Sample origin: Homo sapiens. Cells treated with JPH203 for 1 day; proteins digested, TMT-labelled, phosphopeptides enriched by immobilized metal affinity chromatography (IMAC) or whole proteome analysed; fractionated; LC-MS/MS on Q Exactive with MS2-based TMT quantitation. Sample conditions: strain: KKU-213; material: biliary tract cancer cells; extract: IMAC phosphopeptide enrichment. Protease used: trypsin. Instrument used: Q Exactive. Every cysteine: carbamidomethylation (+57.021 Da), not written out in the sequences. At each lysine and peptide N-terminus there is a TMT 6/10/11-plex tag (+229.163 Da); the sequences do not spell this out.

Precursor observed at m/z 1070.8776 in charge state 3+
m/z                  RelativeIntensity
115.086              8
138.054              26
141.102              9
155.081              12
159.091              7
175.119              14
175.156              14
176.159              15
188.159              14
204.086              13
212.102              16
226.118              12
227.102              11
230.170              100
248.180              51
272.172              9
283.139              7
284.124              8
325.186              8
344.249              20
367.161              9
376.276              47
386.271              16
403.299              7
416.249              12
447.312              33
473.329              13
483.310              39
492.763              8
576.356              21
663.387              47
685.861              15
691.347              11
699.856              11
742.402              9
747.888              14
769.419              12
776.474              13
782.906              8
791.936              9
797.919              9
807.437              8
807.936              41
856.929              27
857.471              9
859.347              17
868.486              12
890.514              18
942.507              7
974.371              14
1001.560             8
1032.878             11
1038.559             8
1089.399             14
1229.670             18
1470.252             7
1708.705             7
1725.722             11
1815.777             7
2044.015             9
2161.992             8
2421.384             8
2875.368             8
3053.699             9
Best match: RSQERDNLGMLVWS(+79.97)PNQNLSEAK
How sure: 0.85
Not ruled out: RS(+79.97)QERDNLGMLVWSPNQNLSEAK (0.05)
Precursor error: +1.6 ppm | Matched intensity: 32% | Taxon: Homo sapiens | Precursor neutral mass: 3209.611 Da
Ion assignments, taking the likeliest candidate:
* 376.276 = y1
* 447.312 = y2
* 576.356 = y3
* 663.387 = y4
* 776.474 = y5
* 890.514 = y6
* 1229.670 = y9
* 386.271 = b1
* 699.856 = b10-H2O^2+
* 159.091 = immonium W
* 230.170 = intact tag